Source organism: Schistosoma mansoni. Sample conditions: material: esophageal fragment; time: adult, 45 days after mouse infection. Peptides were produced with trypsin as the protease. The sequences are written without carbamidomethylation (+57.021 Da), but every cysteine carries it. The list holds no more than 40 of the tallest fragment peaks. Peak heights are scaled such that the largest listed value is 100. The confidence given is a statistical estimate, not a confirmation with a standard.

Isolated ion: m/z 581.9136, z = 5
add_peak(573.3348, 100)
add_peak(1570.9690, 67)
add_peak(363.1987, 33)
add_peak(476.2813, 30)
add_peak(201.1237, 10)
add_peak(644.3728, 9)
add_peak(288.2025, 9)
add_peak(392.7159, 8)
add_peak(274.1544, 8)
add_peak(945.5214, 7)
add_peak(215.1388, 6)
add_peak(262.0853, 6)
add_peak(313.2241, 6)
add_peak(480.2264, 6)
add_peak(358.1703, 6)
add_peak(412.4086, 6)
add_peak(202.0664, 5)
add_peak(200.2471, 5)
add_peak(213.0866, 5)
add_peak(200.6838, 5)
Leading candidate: KLAVNM[+15.9949]VPFPRLHFFM[+15.9949]PGFAPLTSR
ID confidence: 90%
Molecular formula: C137H209N35O31S2; Mass error: +0.7 ppm; Share of listed intensity explained: 59%; Backbone bonds with an ion: 6 of 24; Observed mass: 2904.532 Da; Stretches of unproven order: K1-A3, V4-M16, P17-F19, T23-R25
Peak identities: 215.1388 internal-LT; 262.0853 internal-NM[+15.9949]; 313.2241 b3; 363.1987 y3; 476.2813 y4; 573.3348 y5; 644.3728 y6; 945.5214 y9